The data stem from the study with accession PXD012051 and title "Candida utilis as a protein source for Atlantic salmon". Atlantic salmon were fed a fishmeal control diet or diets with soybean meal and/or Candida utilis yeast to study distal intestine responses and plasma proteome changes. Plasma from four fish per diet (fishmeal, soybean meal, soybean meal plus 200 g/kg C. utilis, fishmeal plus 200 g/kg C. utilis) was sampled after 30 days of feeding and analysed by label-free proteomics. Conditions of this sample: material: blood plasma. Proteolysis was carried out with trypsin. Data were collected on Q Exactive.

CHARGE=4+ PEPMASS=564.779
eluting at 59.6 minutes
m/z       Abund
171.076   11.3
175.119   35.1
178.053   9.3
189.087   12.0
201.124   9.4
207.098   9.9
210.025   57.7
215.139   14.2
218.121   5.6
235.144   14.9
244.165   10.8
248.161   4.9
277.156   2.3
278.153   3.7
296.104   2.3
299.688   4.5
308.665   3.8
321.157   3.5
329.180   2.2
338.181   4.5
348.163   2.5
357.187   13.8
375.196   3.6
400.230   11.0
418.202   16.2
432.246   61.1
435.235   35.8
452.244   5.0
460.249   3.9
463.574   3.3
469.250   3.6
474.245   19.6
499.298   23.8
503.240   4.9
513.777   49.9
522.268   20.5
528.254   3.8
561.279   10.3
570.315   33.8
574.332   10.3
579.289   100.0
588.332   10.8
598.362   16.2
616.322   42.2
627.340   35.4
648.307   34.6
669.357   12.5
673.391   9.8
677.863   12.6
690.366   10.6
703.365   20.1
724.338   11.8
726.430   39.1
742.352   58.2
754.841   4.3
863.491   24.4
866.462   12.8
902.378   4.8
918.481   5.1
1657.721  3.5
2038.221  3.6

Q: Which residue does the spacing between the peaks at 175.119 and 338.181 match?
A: Spacing 163.062 -> tyrosine (Y), residue mass 163.063.

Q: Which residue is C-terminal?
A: Arginine [R].

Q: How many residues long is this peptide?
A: The peptide is 19 residues long.

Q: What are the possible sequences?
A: RAATVVQHYLNTC[Carbamidomethyl]YGSPYR [almost certain, 99%]

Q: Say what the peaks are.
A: 579.289 = y5; 432.246 = b8++; 742.352 = y6; 513.777 = b9++; 726.430 = b7; 435.235 = y3; 627.340 = b11++; 175.119 = y1; 570.315 = b10++; 863.491 = b8; 499.298 = b5; 522.268 = y4; 418.202 = y3-NH3; 598.362 = b6; 677.863 = b12++; 669.357 = b12-NH3++; 724.338 = y6-H2O; 400.230 = b4; 561.279 = y5-H2O; 201.124 = int TV; 218.121 = y3++; 452.244 = b12+++; 902.378 = y7; 338.181 = y2; 299.688 = b6++; 528.254 = int VQHY; 321.157 = y2-NH3; 277.156 = int YL; 329.180 = int LNT